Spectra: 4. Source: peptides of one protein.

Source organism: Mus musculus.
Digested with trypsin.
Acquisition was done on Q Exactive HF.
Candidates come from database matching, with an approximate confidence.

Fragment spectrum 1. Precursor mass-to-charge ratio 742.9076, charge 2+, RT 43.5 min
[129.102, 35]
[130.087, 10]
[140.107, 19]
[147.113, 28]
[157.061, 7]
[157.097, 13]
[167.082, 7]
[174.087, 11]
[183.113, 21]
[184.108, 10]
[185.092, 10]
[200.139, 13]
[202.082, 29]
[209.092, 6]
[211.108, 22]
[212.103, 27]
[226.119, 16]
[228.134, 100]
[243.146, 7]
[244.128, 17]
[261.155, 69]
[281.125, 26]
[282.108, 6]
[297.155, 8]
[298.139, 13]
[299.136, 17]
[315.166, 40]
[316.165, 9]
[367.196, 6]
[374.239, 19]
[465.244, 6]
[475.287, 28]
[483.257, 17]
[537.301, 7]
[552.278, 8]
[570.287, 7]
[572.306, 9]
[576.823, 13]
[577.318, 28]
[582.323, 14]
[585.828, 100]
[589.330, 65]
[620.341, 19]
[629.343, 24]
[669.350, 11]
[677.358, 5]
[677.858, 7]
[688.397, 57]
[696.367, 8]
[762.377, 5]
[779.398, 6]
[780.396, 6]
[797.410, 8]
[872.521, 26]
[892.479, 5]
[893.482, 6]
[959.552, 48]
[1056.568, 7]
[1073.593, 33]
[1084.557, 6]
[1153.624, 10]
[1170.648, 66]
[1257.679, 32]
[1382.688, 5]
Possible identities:
* INSPNSK[Propionyl]VNTLNK, high
Fragment ions: y1-H2O (129.10); y1-NH3 (130.09); y1 (147.11); internal SP-CO (157.10); internal SP-H2O (167.08); internal NS-CO (174.09); internal PN-CO (184.11); internal SP (185.09); a2 (200.14); internal NS (202.08); b2-NH3 (211.11); internal PN (212.10); b2 (228.13); y2-H2O (243.15); y2-NH3 (244.13); y2 (261.16); internal NSP-H2O (281.13); b3-H2O (297.16); b3-NH3 (298.14); internal NSP (299.14); b3 (315.17); y3 (374.24); y4 (475.29); internal PNSK[Propionyl] (483.26); y9²⁺ (537.30); y5-NH3 (572.31); y10-H2O²⁺ (576.82); y10-NH3²⁺ (577.32); internal PNSK[Propionyl]V (582.32); y10²⁺ (585.83); y5 (589.33); y11-H2O²⁺ (620.34); y11²⁺ (629.34); y12-H2O²⁺ (677.36); y12-H2O²⁺ isotope (677.86); y6 (688.40); internal PNSK[Propionyl]VN (696.37); b7-H2O (779.40); b7-H2O isotope (780.40); b7 (797.41); y7 (872.52); y8 (959.55); y9-NH3 (1056.57); y9 (1073.59); y10-NH3 (1153.62); y10 (1170.65); y11 (1257.68)

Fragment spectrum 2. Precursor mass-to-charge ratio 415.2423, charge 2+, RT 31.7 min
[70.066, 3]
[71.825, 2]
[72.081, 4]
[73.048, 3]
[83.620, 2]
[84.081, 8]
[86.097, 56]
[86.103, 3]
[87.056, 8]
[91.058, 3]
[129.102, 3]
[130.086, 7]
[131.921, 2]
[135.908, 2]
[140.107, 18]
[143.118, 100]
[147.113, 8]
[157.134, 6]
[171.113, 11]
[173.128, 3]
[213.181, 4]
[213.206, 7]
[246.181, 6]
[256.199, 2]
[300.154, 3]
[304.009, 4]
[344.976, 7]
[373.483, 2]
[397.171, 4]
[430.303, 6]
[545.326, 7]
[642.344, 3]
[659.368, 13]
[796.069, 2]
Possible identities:
* GLNDK[Propionyl]VK, high
Fragment ions: imm. V (72.08); imm. K-NH3 (84.08); imm. L/I (86.10); imm. N (87.06); y1-H2O (129.10); y1-NH3 (130.09); a2 (143.12); y1 (147.11); b2 (171.11); y2 (246.18); internal DK[Propionyl] (300.15); y3 (430.30); y4 (545.33); y5-NH3 (642.34); y5 (659.37)

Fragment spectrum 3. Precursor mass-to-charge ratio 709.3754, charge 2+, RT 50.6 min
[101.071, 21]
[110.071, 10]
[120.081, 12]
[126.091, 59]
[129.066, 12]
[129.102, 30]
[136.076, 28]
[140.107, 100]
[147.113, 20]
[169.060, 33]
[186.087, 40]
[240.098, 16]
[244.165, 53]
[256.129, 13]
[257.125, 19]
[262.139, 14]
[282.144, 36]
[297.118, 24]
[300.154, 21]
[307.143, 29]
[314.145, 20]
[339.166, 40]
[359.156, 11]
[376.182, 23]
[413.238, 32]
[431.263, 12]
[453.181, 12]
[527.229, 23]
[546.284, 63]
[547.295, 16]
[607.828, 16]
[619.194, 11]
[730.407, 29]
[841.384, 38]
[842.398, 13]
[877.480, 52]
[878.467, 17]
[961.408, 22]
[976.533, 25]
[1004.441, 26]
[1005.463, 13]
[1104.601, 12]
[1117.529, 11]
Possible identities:
* GQQQVFK[Propionyl]GLNDK, high
Fragment ions: imm. Q (101.07); imm. F (120.08); y1-H2O (129.10); y1 (147.11); b2-NH3 (169.06); b2 (186.09); y2 (262.14); b3-NH3 (297.12); b3 (314.15); y3-NH3 (359.16); y3 (376.18); internal VFK[Propionyl] (431.26); y5 (546.28); y10-H2O²⁺ (607.83); y6 (730.41); y7 (877.48); y9 (1104.60)

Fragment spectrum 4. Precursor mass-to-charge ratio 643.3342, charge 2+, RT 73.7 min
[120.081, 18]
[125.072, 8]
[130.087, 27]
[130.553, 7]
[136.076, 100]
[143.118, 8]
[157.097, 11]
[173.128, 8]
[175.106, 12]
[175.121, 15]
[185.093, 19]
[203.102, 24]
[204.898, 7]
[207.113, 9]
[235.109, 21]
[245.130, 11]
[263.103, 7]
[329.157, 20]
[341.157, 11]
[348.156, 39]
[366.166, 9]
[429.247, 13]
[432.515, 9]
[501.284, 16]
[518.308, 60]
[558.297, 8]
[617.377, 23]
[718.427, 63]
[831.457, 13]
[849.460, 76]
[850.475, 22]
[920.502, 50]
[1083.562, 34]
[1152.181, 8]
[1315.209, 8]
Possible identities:
* TTYAMTVPFVR, very high
Fragment ions: imm. F (120.08); imm. Y (136.08); a2 (175.11); y1 (175.12); b2-H2O (185.09); b2 (203.10); internal YA-CO (207.11); internal YA (235.11); internal PF (245.13); b3-H2O (348.16); b3 (366.17); y4-NH3 (501.28); y4 (518.31); y5 (617.38); y6 (718.43); y7-H2O (831.46); y7 (849.46); y8 (920.50); y9 (1083.56)

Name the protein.
Trifunctional enzyme subunit alpha, mitochondrial (Hadha, Q8BMS1).

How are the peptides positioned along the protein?
INSPNSKVNTLNK (54-66), TTYAMTVPFVR (269-279), GQQQVFKGLNDK (400-411), GLNDKVK (407-413).

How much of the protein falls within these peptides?
Sequence coverage is 5% (38 of 763 residues).